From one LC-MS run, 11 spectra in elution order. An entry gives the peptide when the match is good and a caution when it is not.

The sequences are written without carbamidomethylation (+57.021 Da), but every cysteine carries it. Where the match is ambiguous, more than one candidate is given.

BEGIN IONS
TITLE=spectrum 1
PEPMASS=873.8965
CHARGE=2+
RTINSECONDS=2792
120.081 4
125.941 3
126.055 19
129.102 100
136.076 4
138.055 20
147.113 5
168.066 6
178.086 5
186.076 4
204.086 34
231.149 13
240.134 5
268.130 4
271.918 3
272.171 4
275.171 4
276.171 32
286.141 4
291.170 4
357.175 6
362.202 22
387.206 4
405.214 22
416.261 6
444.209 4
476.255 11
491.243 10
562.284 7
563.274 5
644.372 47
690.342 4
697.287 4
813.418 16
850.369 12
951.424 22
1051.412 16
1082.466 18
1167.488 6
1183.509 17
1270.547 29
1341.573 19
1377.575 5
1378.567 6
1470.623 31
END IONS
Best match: FKEASTMTCQAESGAK at M+1 [high]
PTMs: only the fixed ones; Share of listed intensity explained: 61%; Protein: G protein-regulated inducer of neurite outgrowth 3 (Gprin3, Q8BWS5); Organism: Mus musculus
Fragment matches: 120.081 (F immonium), 129.102 (y1-H2O), 147.113 (y1), 275.171 (y3), 276.171 (b2), 362.202 (y4), 387.206 (b3-H2O), 405.214 (b3), 476.255 (b4), 491.243 (y5), 562.284 (y6), 563.274 (b5), 690.342 (y7), 850.369 (y8), 951.424 (y9), 1082.466 (y10), 1167.488 (b10-NH3), 1183.509 (y11), 1270.547 (y12), 1341.573 (y13), 1470.623 (y14)

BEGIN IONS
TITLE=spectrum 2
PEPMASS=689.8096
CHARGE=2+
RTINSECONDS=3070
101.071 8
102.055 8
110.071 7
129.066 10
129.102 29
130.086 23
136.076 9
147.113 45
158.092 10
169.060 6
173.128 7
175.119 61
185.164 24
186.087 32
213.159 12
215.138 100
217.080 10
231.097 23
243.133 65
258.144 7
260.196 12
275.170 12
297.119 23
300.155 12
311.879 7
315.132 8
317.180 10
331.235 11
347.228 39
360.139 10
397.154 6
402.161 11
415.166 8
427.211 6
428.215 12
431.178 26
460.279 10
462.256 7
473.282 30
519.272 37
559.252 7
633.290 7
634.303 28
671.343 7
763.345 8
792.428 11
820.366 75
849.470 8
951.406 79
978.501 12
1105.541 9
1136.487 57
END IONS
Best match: LEGQMGEDGN(+0.98)SIK [high]
PTMs: deamidation on N10; Share of listed intensity explained: 63%
Fragment matches: 101.071 (Q immonium), 102.055 (E immonium), 129.102 (y1-H2O), 130.086 (y1-NH3), 147.113 (y1), 158.092 (internal-GQ-CO), 186.087 (internal-GQ), 215.138 (a2), 243.133 (b2), 260.196 (y2), 300.155 (b3), 347.228 (y3), 428.215 (b4), 462.256 (y4), 519.272 (y5), 559.252 (b5), 634.303 (y6), 763.345 (y7), 820.366 (y8), 951.406 (y9), 1136.487 (y11)

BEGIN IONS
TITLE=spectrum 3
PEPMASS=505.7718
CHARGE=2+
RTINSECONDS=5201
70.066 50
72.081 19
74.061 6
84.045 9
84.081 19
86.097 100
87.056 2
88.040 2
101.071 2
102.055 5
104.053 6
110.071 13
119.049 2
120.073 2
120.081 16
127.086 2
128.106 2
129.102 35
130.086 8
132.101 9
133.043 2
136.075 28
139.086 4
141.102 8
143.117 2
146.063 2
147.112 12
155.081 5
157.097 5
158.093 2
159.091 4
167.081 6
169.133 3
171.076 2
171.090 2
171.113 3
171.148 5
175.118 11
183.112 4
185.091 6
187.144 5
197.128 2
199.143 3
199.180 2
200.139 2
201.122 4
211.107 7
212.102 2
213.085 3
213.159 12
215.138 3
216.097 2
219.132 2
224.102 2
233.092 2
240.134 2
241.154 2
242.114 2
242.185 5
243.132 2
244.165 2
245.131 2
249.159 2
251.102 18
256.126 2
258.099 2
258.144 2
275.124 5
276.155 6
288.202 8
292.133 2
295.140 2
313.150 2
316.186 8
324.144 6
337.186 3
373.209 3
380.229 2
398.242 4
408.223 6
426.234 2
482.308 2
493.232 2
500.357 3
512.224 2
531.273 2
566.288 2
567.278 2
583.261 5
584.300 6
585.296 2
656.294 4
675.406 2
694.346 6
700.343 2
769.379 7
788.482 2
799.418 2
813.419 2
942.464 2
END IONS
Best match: LGPSAPNGPSI at M+1 [medium]
Fragment matches: 70.066 (P immonium), 86.097 (L/I immonium), 87.056 (N immonium), 132.101 (y1), 143.117 (a2), 171.113 (b2), 201.122 (y2-H2O), 219.132 (y2), 224.102 (internal-GPS-H2O), 242.114 (internal-GPS), 256.126 (internal-PSA), 313.150 (internal-GPSA), 316.186 (y3), 337.186 (b4-H2O), 373.209 (y4), 398.242 (a5), 408.223 (b5-H2O), 426.234 (b5), 566.288 (y6-H2O), 567.278 (y6-NH3), 584.300 (y6), 694.346 (b8)

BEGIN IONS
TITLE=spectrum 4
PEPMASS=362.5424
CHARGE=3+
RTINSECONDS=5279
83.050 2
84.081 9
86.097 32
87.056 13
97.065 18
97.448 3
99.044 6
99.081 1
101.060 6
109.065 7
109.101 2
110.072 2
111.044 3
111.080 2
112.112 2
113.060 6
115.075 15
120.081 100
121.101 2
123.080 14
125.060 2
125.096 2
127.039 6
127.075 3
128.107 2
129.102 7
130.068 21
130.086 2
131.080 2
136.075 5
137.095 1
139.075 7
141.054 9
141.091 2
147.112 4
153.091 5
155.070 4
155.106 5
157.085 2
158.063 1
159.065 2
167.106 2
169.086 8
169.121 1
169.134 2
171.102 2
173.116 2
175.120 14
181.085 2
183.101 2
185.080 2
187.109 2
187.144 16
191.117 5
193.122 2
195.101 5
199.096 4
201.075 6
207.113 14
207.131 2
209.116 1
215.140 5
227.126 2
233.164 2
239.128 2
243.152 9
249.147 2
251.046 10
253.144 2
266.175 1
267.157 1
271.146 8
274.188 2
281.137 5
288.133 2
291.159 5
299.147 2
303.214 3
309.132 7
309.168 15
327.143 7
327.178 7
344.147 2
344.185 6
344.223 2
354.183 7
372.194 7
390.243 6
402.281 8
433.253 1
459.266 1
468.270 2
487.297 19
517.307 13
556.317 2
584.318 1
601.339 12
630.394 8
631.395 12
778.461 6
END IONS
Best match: (+26.02)-MLTINPSKR [fairly high]
PTMs: an acetaldehyde adduct on the N-terminus; Share of listed intensity explained: 25%; Protein: Calcium/calmodulin-dependent protein kinase type II subunit alpha (Camk2a, P11798); Organism: Mus musculus
Fragment matches: 84.081 (K-NH3 immonium), 86.097 (L/I immonium), 87.056 (N immonium), 130.068 (a1), 158.063 (b1), 175.120 (y1), 243.152 (a2), 271.146 (b2), 303.214 (y2), 354.183 (b3-H2O), 372.194 (b3), 390.243 (y3), 487.297 (y4), 584.318 (y5-NH3), 601.339 (y5)

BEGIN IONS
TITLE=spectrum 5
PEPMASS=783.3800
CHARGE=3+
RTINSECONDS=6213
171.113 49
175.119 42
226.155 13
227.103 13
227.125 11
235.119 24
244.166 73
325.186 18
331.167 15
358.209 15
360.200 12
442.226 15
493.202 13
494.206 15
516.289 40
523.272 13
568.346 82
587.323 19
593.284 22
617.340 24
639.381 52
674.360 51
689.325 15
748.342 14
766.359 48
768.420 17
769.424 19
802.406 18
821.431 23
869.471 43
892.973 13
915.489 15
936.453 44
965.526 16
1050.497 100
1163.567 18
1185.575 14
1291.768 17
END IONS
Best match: (+42.01)-RLTGFHETSNINDFSAGVANR [medium]
Fragment matches: 171.113 (internal-VA), 175.119 (y1), 227.125 (b4-NH3++), 360.200 (y3), 442.226 (b7++), 516.289 (y5), 587.323 (y6), 593.284 (b10++), 617.340 (b5), 674.360 (y7), 821.431 (y8), 936.453 (y9), 1050.497 (y10), 1163.567 (y11), 1185.575 (b10)

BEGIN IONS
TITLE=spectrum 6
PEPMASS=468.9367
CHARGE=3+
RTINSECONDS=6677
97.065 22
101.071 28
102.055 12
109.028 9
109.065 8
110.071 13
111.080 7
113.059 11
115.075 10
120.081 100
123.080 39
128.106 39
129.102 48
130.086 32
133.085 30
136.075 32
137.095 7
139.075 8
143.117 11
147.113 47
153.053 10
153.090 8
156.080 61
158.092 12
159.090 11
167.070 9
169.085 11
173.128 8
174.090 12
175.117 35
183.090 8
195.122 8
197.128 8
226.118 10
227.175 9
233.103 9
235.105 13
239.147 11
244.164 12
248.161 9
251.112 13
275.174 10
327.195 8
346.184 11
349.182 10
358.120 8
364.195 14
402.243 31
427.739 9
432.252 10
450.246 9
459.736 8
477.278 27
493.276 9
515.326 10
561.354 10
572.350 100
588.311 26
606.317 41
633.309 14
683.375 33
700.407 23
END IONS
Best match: (+42.01)-AHLLEVQGLQVR [fairly high]
PTMs: acetylation on the N-terminus; Share of listed intensity explained: 37%; Protein: Neurabin-1 (Ppp1r9a, H3BJD6); Organism: Mus musculus
Fragment matches: 101.071 (Q immonium), 102.055 (E immonium), 110.071 (H immonium), 158.092 (y1-NH3), 175.117 (y1), 233.103 (b2-H2O), 251.112 (b2), 346.184 (b3-H2O), 364.195 (b3), 402.243 (y3), 477.278 (b4), 493.276 (b9-H2O++), 515.326 (y4), 572.350 (y5), 588.311 (b5-H2O), 606.317 (b5), 683.375 (y6-NH3), 700.407 (y6)

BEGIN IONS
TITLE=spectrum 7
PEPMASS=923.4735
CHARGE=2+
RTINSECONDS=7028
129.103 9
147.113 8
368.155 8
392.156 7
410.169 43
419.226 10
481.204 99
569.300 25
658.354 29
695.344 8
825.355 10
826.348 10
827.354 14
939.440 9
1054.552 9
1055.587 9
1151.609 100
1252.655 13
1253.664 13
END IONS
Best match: (+26.02)-DGPNALTPPPTTPEWVK [low]
Fragment matches: 129.103 (y1-H2O), 147.113 (y1), 392.156 (b4-H2O), 410.169 (b4), 481.204 (b5), 658.354 (y5), 1054.552 (y9), 1151.609 (y10), 1252.655 (y11), 1253.664 (y11 isotope)

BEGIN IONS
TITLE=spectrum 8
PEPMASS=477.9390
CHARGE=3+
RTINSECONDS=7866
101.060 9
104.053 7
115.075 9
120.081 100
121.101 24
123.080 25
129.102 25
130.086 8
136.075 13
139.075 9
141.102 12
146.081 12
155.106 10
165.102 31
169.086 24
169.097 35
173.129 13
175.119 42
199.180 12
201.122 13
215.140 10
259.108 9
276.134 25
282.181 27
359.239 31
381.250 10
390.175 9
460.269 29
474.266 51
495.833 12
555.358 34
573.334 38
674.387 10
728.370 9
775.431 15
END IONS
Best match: FQPALVTTVDALR at M+1 [high]
PTMs: none; Share of listed intensity explained: 57%; Protein: Ubiquitin carboxyl-terminal hydrolase 24 (Usp24, B1AY13); Organism: Mus musculus
Fragment matches: 120.081 (F immonium), 141.102 (internal-PA-CO), 169.097 (internal-PA), 173.129 (internal-VT-CO), 175.119 (y1), 201.122 (internal-VT), 259.108 (b2-NH3), 276.134 (b2), 282.181 (internal-PAL), 359.239 (y3), 381.250 (internal-PALV), 474.266 (y4), 573.334 (y5), 674.387 (y6), 775.431 (y7)

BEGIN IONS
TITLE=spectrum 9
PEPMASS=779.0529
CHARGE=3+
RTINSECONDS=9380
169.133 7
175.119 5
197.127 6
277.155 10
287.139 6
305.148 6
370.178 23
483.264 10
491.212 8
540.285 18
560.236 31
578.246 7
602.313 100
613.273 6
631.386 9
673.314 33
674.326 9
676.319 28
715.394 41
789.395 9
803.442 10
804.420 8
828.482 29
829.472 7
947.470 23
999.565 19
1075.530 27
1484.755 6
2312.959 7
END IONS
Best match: (+42.01)-VYEGSILEADCDILIPAASEK [low]
Fragment matches: 277.155 (a2), 287.139 (b2-H2O), 305.148 (b2), 491.212 (b4), 560.236 (b5-H2O), 578.246 (b5), 602.313 (y6), 673.314 (b6-H2O), 715.394 (y7), 804.420 (b7), 828.482 (y8)

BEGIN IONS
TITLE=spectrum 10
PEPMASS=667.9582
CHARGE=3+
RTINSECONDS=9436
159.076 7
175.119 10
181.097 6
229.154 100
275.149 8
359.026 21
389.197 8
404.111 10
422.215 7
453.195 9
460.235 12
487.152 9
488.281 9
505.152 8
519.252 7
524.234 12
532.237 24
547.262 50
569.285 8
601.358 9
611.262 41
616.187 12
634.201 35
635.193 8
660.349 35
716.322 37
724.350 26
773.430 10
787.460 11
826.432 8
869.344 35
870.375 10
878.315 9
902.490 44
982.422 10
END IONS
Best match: (+27.99)-MEDTEPFSAELLSAMM(+15.99)R [low] / (+27.99)-MEDTEPFSAELLSAM(+15.99)MR [low]
Too few site-determining ions to place the modification firmly.
Protein: Guanine nucleotide-binding protein G(o) subunit alpha (Gnao1, P18872); Organism: Mus musculus
Fragment matches, taking the likeliest candidate: 175.119 (y1), 389.197 (y3-CH4SO), 404.111 (b3), 453.195 (y3), 460.235 (y4-CH4SO), 487.152 (b4-H2O), 505.152 (b4), 519.252 (y9++), 524.234 (y4), 532.237 (internal-PFSAE), 547.262 (y5-CH4SO), 611.262 (y5), 616.187 (b5-H2O), 634.201 (b5), 660.349 (y6-CH4SO), 724.350 (y6), 773.430 (y7-CH4SO), 878.315 (b7)

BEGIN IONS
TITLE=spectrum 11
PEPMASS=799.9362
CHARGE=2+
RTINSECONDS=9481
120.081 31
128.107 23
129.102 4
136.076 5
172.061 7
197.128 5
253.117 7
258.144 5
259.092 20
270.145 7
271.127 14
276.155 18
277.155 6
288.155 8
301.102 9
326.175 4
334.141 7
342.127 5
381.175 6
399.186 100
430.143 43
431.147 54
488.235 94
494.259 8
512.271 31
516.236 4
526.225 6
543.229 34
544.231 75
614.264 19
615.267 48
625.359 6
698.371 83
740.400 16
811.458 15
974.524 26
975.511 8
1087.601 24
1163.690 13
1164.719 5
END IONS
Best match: (+42.01)-LDQLIYIPLPDEK [medium]
Fragment matches: 128.107 (a1), 129.102 (y1-H2O), 136.076 (Y immonium), 253.117 (b2-H2O), 258.144 (y2-H2O), 271.127 (b2), 276.155 (y2), 277.155 (internal-IY), 342.127 (internal-PDE), 381.175 (b3-H2O), 399.186 (b3), 488.235 (y4), 494.259 (b4-H2O), 512.271 (b4), 625.359 (b5), 698.371 (y6), 811.458 (y7), 974.524 (y8), 1087.601 (y9)

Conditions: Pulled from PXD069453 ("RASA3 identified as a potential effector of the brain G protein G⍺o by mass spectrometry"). Sample organism: Mus musculus. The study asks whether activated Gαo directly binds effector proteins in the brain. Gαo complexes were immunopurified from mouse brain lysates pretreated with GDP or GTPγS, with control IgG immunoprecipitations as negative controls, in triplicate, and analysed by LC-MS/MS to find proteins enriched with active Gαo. Proteins were proteolysed with trypsin. Acquisition instrument: Q Exactive Plus.